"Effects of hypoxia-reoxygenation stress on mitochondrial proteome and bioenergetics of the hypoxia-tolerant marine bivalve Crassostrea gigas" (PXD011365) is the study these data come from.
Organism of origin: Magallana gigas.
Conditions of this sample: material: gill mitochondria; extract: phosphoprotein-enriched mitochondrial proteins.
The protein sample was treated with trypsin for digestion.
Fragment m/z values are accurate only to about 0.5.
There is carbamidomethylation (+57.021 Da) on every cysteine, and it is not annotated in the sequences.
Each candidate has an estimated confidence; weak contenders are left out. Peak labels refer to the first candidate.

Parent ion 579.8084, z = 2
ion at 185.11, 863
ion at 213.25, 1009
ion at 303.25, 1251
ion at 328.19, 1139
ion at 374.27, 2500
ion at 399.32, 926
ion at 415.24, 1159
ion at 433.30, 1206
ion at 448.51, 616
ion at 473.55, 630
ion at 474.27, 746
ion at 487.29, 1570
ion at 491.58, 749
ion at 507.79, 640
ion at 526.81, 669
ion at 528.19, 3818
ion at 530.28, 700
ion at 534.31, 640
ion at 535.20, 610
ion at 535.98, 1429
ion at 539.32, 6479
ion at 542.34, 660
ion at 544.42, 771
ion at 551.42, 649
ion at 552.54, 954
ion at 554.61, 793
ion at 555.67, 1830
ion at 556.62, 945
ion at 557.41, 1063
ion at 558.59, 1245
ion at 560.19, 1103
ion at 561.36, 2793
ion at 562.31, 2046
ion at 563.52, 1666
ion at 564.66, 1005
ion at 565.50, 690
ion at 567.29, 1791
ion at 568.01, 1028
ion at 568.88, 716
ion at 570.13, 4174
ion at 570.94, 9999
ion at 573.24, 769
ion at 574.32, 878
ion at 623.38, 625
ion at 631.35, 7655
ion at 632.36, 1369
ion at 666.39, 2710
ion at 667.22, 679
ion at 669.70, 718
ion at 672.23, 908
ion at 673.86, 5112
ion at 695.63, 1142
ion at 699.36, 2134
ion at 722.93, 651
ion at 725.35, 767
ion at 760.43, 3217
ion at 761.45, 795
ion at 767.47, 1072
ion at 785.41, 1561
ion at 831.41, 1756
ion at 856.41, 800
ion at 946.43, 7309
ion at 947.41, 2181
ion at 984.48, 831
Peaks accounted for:
570.94 → p-H2O++
631.35 → y6
946.43 → y9
528.19 → b5
760.43 → y7
374.27 → y3
947.41 → y9 iso1
567.29 → b6-H2O
831.41 → y8
487.29 → y4
785.41 → b8
632.36 → y6 iso1
303.25 → y2
328.19 → b3
767.47 → b8-H2O
213.25 → b2
399.32 → b4
672.23 → b7
574.32 → y5
185.11 → a2
984.48 → b10
856.41 → b9
761.45 → y7 iso1
530.28 → y10++
Leading candidate: VIDAEGSIAQR
Assignment confidence: 0.99
Could also be: n/a
Modified residues: none; Chemical formula: C48H83N15O18; Monoisotopic mass: 1157.6041 Da; Explained intensity: 50%; Bonds covered: 10 of 10; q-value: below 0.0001; Precursor neutral mass: 1157.602 Da; Order not shown by the fragments: none